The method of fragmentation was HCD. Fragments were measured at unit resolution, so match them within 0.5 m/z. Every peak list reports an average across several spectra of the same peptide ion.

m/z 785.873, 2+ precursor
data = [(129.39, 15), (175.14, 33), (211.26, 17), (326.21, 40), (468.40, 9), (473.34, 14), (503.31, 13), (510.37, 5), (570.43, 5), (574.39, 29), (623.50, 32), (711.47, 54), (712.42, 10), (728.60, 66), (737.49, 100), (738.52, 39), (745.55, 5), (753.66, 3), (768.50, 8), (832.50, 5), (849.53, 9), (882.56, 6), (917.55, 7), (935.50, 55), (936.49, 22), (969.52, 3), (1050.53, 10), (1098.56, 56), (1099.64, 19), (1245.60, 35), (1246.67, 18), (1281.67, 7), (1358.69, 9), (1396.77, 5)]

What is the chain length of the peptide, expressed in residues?
Peptide length = 13 residues.

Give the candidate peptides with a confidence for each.
1) DPLFYSHHANVDR, probability 0.99

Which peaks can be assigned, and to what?
y1 (175.14), b3 (326.21), y8²⁺ (468.40), b4 (473.34), y4 (503.31), y5 (574.39), y10²⁺ (623.50), y6 (711.47), y6 iso1 (712.42), y12²⁺ (728.60), a7 (832.50), y8-H2O (917.55), y8 (935.50), y8 iso1 (936.49), a8 (969.52), b9-H2O (1050.53), y9 (1098.56), y9 iso1 (1099.64), y10 (1245.60), y10 iso1 (1246.67), b11 (1281.67), y11 (1358.69), b12 (1396.77)

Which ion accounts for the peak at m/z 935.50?
m/z 935.50, ion y8, the last 8 residues (SHHANVDR), charge 1+.

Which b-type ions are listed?
b3, b4, b11 and b12.

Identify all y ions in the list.
y1, y4, y5, y6, y8, y9, y10, y11 and y12.